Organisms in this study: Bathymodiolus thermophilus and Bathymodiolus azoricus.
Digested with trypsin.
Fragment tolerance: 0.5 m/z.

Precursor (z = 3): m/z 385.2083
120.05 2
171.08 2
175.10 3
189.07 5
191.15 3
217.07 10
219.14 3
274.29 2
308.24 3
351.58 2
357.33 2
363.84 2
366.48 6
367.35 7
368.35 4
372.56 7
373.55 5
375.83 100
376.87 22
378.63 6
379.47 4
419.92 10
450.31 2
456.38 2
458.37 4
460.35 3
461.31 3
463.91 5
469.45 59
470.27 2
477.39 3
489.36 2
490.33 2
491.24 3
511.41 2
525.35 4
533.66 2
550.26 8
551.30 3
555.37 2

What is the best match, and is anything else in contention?
SEVYALDKTK (secure)

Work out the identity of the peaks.
ion	m/z
y8++	469.45
b2	217.07
y7++	419.92
b5	550.26
y4	491.24
b5 M+1	551.30

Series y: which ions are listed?
y4, y7 and y8.

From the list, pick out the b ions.
b2 and b5.